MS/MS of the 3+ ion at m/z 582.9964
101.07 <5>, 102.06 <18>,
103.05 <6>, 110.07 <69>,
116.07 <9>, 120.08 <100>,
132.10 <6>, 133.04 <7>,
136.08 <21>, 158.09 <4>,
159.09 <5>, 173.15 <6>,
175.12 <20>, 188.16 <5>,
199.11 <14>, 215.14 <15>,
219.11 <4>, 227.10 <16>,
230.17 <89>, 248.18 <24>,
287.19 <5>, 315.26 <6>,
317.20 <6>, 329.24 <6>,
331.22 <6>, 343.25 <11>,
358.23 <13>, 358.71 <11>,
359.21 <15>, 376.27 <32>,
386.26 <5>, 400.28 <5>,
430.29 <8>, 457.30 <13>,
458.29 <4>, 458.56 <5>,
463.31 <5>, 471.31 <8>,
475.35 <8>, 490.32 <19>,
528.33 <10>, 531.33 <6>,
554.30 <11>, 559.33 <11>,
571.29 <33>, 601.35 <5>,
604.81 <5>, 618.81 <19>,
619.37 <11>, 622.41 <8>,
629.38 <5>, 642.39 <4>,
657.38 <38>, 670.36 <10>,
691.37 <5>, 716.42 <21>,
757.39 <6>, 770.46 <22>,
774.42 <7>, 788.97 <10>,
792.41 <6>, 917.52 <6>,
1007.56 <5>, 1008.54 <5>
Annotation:
- y1 +K(tmt), 376.27
- y2 +N, 490.32
- y3 +E, 619.37
- y4 +P, 716.42
- y4²⁺, 358.71
- b1 +(tmt)-Q, 358.23
- b2 +V, 457.30
- b3 +A, 528.33
- b4 +E, 657.38
- b5 +L, 770.46
- b6 +F, 917.52
- y3-H2O, 601.35
- imm. Q, 101.07
- imm. E, 102.06
- imm. F, 120.08
- intact tag, 230.17
Shortlist:
- (tmt)-QVAELFNPENK(tmt) - near certain, 99%
Formula: C73[13C]8H129N17[15N]2O23
Precursor mass error: -2.5 ppm
Intensity explained: 46%
Bond coverage: 10 of 10
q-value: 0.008
Protein: Transcobalamin 1 (TCN1, A0A9L0T6I6)
Protein positions: 172-182
Precursor neutral mass: 1745.967 Da
Order taken from the database: none

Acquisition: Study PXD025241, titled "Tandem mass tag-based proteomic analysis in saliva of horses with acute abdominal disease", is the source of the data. The sample originates from Equus caballus. The sample: material: saliva; mixed conditions: acute abdominal disease and healthy horses with pooled internal standard. Proteins were digested with trypsin. The instrument used was Q Exactive Plus.